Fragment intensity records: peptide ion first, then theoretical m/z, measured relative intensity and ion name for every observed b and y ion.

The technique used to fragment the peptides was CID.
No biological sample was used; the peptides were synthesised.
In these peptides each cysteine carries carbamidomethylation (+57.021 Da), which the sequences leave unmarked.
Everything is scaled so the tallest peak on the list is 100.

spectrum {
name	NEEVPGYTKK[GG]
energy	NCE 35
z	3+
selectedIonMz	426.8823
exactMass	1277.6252
"mz","RA","Ion"
"404.22","100","y6 2+"
"582.80","67","y9 2+"
"389.25","59","y2"
"453.76","42","y7 2+"
"518.28","40","y8 2+"
"244.09","32","b2"
"490.30","21","y3"
"509.75","18","b9 2+"
"373.14","17","b3"
"807.44","15","y6"
"472.20","12","b4"
"355.70","8","y5 2+"
"327.18","6","y4 2+"
"626.28","6","b6"
"245.65","5","y3 2+"
"261.16","4","y1"
"653.36","3","y4"
"710.38","3","y5"
"789.34","2","b7"
}

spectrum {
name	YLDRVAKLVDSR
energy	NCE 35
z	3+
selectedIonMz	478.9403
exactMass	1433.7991
"mz","RA","Ion"
"587.33","100","b10 2+"
"262.15","79","y2"
"589.33","22","y5"
"718.39","17","b6"
"377.18","14","y3"
"579.83","12","y10 2+"
"522.32","11","y9 2+"
"846.48","9","b7"
"636.38","8","y11 2+"
"423.75","6","b7 2+"
"529.82","6","b9 2+"
"277.15","4","b2"
"392.18","4","b3"
"359.70","3","b6 2+"
"647.35","3","b5"
"175.12","2","y1"
"295.17","2","y5 2+"
"548.28","2","b4"
"717.43","2","y6"
"444.27","1","y8 2+"
}

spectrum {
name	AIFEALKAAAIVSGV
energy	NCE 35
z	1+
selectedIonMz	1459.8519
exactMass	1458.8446
"mz","RA","Ion"
"1198.72","100","b12"
"1099.65","99","b11"
"1285.75","54","b13"
"986.57","37","b10"
"1342.77","37","b14"
"915.53","30","b9"
"844.49","27","b8"
"645.36","21","b6"
"773.46","15","b7"
"532.28","14","b5"
"815.50","7","y9"
"1275.73","4","y13"
"461.24","2","b4"
"999.62","2","y11"
"1128.66","2","y12"
"928.58","1","y10"
}

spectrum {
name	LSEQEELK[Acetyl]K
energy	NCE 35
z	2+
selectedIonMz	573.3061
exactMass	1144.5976
"mz","RA","Ion"
"688.39","100","y5"
"816.45","89","y6"
"945.49","81","y7"
"559.34","76","y4"
"999.50","71","b8"
"430.30","55","y3"
"317.22","51","y2"
"473.25","51","y7 2+"
"1032.52","48","y8"
"516.76","45","y8 2+"
"458.22","20","b4"
"829.39","18","b7"
"716.31","17","b6"
"587.27","16","b5"
"201.12","15","b2"
"330.17","7","b3"
"344.70","7","y5 2+"
"408.73","7","y6 2+"
"500.25","2","b8 2+"
}

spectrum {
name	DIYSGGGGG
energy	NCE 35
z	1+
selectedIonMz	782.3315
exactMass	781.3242
"mz","RA","Ion"
"554.22","100","y7"
"707.30","75","b8"
"650.28","62","b7"
"391.16","54","y6"
"593.26","35","b6"
"479.21","18","b4"
"536.24","17","b5"
"304.13","10","y5"
"392.18","5","b3"
"229.12","3","b2"
"247.10","2","y4"
"667.30","2","y8"
}